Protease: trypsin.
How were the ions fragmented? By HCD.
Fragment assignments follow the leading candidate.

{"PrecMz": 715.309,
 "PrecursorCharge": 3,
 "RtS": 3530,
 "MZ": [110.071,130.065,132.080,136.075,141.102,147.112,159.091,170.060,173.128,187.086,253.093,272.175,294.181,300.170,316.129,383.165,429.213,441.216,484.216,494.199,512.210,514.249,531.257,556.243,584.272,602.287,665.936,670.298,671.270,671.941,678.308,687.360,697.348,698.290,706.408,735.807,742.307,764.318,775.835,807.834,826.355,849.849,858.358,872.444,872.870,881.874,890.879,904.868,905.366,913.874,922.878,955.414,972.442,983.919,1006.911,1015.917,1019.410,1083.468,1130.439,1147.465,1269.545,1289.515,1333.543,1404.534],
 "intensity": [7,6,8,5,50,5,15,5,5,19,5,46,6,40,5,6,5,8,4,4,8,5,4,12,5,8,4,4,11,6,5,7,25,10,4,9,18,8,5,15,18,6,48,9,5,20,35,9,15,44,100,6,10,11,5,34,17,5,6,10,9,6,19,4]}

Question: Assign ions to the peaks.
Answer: y1 +K (147.112), y2 +F (294.181), y3 +M(ox) (441.216), y4 +D (556.243), y5 +D (671.270), y6 +A (742.307), y7 +Y (905.366), y8 +N (1019.410), y9 +Q (1147.465), y10 +W (1333.543), y11 2+ +H (735.807), y12 2+ +G (764.318), y13 2+ +S (807.834), y14 2+ +T (858.358), y15 2+ +E (922.878), y16 2+ +W (1015.917), b2 +LW (300.170), b3 +E (429.213), y6-CH4SO (678.308), y8-CH4SO (955.414), y9-CH4SO (1083.468), y9-NH3 (1130.439), y10-CH4SO (1269.545), y13-CH4SO 2+ (775.835), y14-CH4SO 2+ (826.355), y14-NH3 2+ (849.849), y15-CH4SO 2+ (890.879), y15-H2O 2+ (913.874), y16-CH4SO 2+ (983.919), y16-H2O 2+ (1006.911), a2 (272.175), int(WE) (316.129), int(TSGH) (383.165), immonium H (110.071), immonium Y (136.075), immonium W (159.091)

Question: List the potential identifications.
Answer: LWETSGHWQNYADDM(ox)FK 0.99